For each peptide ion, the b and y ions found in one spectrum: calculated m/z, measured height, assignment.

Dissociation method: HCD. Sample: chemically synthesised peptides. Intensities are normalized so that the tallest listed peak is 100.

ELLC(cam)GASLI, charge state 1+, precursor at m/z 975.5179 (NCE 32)
243.134	100	b2
356.218	61	b3
573.270	24	b5
620.307	38	y6
644.307	30	b6
731.339	36	b7

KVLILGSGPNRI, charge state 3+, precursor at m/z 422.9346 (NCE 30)
132.102	13	y1
228.171	6	b2
250.153	69	y4²⁺
278.664	34	y5²⁺
284.215	3	b5²⁺
288.203	5	y2
322.180	8	y6²⁺
341.255	15	b3
402.246	35	y3
454.339	100	b4
499.299	100	y4
556.320	53	y5
567.423	14	b5
624.444	15	b6
643.352	27	y6
700.374	62	y7
813.458	4	y8

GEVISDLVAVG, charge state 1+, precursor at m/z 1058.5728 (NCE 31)
187.071	19	b2
286.140	100	b3
399.224	64	b4
486.256	50	b5
601.283	76	b6
714.367	56	b7
813.435	25	b8
884.472	34	b9

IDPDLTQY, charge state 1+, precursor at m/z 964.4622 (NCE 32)
229.118	18	b2
310.140	16	y2
326.171	100	b3
411.187	17	y3
441.198	38	b4
554.282	43	b5
655.330	29	b6
736.351	37	y6
783.388	9	b7